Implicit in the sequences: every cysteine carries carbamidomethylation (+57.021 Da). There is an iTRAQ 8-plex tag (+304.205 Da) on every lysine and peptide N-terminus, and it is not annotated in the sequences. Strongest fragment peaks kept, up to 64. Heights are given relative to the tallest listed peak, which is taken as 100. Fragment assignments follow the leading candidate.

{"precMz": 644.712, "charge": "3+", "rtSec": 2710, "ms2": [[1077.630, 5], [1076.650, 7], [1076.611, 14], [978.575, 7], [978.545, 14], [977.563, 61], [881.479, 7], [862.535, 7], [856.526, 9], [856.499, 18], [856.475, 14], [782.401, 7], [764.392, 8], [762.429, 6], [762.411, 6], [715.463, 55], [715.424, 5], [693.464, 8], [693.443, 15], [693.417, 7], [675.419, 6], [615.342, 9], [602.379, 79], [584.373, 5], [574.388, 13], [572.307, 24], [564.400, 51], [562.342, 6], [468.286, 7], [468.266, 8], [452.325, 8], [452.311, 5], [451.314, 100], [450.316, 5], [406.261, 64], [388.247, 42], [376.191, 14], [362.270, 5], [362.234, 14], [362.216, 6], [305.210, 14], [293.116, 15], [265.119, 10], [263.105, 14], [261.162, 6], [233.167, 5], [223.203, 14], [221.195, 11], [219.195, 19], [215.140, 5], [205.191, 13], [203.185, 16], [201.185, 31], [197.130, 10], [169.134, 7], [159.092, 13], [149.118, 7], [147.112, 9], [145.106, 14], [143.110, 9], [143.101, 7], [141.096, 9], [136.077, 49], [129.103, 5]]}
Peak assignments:
136.077,imm(Y)
169.134,int. PV-CO
197.130,int. PV
305.210,cleaved tag
406.261,b(1)
451.314,y(1)
564.400,y(2)
572.307,int. PVLFD
574.388,a(3)
584.373,b(3)-H2O
602.379,b(3)
693.443,y(3)
715.424,y(9)^2
715.463,b(4)
856.499,y(4)
862.535,b(5)
977.563,b(6)
1076.611,b(7)
Peptide call: TPVLFDVYEIK, 0.99
Intensity explained: 56%
Cleavages seen: 10 of 10
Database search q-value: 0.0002
Protein: Annexin (ANXA11, A0ABI7Z3U0)
Residues: 296-306
Protein's organism: Felis catus
Neutral mass: 1931.114 Da

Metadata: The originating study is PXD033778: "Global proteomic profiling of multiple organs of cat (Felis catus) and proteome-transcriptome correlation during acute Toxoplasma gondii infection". Sampled organism(s): Felis catus. The sample: time: 7 days post-infection. Proteins were subjected to digestion with trypsin. The mass spectrometer was TripleTOF 5600.